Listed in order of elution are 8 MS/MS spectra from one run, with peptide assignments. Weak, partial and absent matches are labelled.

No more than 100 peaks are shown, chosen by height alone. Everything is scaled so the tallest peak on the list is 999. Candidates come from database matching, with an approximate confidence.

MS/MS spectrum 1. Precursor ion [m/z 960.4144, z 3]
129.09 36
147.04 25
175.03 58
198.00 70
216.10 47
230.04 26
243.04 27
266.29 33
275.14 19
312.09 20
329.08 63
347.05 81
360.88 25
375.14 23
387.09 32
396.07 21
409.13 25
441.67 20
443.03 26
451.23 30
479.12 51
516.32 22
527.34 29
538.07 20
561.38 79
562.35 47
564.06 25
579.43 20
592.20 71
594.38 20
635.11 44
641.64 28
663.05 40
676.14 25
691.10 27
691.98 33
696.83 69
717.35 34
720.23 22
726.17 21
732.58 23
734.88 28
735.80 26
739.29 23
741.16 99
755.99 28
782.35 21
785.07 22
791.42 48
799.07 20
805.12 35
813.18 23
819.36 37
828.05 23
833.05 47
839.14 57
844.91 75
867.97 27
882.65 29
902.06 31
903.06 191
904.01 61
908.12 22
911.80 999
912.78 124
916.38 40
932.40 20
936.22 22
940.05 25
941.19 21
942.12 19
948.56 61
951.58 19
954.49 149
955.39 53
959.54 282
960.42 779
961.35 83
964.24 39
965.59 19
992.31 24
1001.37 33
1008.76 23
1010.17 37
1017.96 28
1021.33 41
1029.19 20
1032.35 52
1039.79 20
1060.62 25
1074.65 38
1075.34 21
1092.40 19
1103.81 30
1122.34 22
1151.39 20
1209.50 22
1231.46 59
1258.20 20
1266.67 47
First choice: QSMPC(cam)EEANHTNSPSSTNTEDSVLSR via the M+1 peak
Posterior probability: 90%
Mods: carbamidomethylation on C5
Monoisotopic mass: 2877.2141 Da
Assignments:
175.03: y1
375.14: y3
696.83: y13^2
216.10: b2
347.05: b3
329.08: b3-18
911.80: y25-18^3 or y25-17^3
954.49: precursor-18^3

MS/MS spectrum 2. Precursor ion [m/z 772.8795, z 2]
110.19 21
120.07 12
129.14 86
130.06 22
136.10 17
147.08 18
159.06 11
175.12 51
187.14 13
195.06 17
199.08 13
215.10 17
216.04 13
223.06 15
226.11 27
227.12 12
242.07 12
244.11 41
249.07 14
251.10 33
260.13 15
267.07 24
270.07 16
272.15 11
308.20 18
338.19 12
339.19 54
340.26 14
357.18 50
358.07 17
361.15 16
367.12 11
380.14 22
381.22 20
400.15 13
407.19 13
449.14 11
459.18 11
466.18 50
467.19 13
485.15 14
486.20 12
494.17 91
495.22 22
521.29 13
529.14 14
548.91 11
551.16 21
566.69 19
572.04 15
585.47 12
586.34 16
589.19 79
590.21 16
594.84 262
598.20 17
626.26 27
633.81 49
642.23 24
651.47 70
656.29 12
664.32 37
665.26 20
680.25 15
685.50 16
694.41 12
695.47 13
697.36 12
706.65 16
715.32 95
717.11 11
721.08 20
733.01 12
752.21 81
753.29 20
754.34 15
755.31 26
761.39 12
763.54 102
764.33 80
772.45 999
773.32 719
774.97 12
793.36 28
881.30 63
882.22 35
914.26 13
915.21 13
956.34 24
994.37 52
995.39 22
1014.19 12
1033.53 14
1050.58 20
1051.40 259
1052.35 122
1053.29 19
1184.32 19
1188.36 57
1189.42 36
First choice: DKLHGLEYPMGER
Posterior probability: 99%
Mods: none
Monoisotopic mass: 1543.7453 Da
Protein: RE70333p (cg1316, Q9VZE4)
Organism: Drosophila melanogaster
Assignments:
175.12: y1
361.15: y3
589.19: y5
752.21: y6
881.30: y7
994.37: y8
1051.40: y9
1188.36: y10
594.84: y10^2
651.47: y11^2
715.32: y12^2
244.11: b2
357.18: b3
494.17: b4
551.16: b5
664.32: b6
793.36: b7
956.34: b8
642.23: y11-18^2
226.11: b2-18
339.19: b3-18
466.18: a4
763.54: precursor-18^2
136.10: imm Y
358.07: b3 iso1
495.22: b4 iso1
590.21: y5 iso1
665.26: b6 iso1
753.29: y6 iso1
882.22: y7 iso1
995.39: y8 iso1
1052.35: y9 iso1
1189.42: y10 iso1

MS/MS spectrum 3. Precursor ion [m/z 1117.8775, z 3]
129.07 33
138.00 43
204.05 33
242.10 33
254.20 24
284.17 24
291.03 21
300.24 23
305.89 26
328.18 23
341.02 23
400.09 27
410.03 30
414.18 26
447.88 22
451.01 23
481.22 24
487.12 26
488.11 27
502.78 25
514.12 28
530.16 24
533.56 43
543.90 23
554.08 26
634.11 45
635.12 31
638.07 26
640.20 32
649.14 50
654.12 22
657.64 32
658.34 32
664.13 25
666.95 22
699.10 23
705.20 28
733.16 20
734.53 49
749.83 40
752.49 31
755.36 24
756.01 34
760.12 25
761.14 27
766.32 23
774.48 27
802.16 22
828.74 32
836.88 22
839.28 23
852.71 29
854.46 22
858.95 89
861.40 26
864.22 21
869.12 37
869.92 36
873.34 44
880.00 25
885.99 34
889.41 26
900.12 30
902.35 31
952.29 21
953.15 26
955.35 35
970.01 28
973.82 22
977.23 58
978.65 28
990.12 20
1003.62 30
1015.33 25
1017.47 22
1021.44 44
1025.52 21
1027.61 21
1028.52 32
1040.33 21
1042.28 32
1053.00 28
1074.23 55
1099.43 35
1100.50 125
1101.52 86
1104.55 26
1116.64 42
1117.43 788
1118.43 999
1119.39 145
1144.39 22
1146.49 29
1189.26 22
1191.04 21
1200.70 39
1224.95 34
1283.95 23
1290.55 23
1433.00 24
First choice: unidentified

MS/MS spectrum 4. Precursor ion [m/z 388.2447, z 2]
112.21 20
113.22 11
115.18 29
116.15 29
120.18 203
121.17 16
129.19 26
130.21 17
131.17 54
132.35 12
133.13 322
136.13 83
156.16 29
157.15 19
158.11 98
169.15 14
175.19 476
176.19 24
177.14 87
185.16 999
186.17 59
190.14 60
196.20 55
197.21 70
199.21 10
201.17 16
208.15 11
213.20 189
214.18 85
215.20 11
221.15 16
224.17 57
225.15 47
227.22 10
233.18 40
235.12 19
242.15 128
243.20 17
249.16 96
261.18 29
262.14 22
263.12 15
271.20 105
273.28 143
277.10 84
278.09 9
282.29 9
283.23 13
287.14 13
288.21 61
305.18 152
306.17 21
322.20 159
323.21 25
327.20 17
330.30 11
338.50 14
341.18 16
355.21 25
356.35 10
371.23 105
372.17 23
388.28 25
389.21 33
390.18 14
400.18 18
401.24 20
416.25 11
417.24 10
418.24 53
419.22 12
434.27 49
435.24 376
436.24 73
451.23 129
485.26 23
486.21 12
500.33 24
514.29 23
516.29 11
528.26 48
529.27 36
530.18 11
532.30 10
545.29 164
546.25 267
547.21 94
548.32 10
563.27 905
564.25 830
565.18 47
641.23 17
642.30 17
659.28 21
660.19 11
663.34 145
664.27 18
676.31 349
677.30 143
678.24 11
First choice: not identified

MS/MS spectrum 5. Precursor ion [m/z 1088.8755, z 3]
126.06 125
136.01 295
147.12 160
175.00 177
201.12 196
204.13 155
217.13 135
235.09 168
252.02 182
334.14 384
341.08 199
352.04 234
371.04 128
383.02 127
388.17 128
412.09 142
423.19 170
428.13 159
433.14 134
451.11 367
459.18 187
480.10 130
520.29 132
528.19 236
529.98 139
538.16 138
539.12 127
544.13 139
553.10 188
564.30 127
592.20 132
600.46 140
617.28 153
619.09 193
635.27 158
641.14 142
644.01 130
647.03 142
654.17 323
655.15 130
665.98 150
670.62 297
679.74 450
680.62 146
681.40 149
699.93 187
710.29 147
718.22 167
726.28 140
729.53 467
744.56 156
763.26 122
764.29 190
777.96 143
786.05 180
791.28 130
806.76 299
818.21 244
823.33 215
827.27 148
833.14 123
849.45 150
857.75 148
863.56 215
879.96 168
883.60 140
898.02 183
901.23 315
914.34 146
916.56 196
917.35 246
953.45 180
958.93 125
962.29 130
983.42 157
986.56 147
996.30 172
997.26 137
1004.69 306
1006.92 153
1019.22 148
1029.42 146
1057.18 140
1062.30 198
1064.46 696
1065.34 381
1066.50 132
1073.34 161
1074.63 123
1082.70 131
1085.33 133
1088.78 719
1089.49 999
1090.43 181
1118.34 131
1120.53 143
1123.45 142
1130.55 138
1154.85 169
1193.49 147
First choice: LAQTGSVDKEEEAVIIEMQEPVTLTFAC(cam)R
Posterior probability: 40%
Assignments:
175.00: y1
553.10: y4
654.17: y5
1064.46: y9
1193.49: y10
451.11: b9^2
1029.42: b10
679.74: b13^2
729.53: b14^2
786.05: b15^2
388.17: y3-18
655.15: y5 iso1
1065.34: y9 iso1

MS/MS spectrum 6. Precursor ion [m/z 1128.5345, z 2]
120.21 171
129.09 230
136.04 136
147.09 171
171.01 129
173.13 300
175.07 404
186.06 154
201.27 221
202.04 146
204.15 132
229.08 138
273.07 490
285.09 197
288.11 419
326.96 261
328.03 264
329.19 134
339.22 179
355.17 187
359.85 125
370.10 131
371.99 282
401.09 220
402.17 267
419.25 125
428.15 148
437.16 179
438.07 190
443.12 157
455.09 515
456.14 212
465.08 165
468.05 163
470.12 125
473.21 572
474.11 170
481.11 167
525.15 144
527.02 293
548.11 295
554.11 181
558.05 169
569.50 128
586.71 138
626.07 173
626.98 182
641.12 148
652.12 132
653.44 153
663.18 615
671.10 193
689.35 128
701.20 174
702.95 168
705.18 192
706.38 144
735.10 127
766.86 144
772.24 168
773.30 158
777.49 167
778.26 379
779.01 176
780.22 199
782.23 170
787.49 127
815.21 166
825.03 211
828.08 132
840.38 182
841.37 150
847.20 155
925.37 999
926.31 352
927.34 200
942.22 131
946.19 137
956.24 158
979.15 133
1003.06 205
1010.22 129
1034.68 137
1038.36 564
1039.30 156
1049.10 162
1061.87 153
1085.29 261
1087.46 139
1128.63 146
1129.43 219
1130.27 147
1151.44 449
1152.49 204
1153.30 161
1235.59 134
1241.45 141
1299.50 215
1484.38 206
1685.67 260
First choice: TVSNAVEAWM(ox)LLFDDEMLR
Posterior probability: 99%
Mods: oxidation on M10
Monoisotopic mass: 2255.0602 Da
Assignments:
175.07: y1
419.25: y3
548.11: y4
663.18: y5
778.26: y6
925.37: y7
1038.36: y8
1151.44: y9
402.17: b4
473.21: b5
701.20: b7
772.24: b8
401.09: y3-18
455.09: b5-18
1087.46: b10-18
173.13: a2
288.11: y2 or b3
474.11: b5 iso1
926.31: y7 iso1
1039.30: y8 iso1
1152.49: y9 iso1

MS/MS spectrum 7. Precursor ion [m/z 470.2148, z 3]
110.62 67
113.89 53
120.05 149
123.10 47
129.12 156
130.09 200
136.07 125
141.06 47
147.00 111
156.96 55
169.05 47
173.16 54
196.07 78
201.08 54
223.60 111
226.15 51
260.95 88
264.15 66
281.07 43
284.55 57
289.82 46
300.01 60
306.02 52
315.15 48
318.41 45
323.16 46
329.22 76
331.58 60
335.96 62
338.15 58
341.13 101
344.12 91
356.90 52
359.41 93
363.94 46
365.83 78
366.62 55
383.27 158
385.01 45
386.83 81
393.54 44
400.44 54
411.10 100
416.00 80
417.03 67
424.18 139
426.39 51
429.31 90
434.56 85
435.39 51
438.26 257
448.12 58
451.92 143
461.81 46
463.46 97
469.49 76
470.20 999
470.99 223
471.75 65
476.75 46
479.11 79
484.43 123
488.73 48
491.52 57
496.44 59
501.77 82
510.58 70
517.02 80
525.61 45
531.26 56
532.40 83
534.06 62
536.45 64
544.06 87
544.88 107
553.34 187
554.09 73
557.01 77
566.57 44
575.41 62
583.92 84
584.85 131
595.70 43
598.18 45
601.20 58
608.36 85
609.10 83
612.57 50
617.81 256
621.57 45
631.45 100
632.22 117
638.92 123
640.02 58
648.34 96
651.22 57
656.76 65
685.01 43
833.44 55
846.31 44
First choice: not identified

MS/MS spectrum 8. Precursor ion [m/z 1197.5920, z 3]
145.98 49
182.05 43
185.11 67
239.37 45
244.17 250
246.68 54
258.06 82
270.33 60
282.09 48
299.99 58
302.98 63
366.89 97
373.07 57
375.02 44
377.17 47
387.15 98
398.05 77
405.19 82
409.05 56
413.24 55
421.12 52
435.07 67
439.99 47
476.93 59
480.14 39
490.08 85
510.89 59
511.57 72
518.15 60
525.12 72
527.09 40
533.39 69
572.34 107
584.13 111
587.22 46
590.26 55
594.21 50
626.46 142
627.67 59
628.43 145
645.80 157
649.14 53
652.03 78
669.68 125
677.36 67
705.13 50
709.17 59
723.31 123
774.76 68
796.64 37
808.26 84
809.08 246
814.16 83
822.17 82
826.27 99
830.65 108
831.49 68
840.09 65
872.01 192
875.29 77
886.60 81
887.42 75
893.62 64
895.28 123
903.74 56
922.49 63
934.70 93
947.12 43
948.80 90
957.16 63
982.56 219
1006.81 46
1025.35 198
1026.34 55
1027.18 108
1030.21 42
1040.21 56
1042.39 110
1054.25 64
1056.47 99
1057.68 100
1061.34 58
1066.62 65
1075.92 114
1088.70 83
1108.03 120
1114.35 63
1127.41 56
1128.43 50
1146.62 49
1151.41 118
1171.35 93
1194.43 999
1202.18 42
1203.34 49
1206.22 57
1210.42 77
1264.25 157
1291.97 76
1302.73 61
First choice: none found

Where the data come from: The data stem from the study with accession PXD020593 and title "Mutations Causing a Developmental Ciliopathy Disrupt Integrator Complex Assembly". The study's record names Drosophila melanogaster and Homo sapiens. Conditions of this sample: strain: S2. Cleavage enzyme: trypsin. Instrument of acquisition: Orbitrap Fusion. Fragment m/z values are accurate only to about 0.5.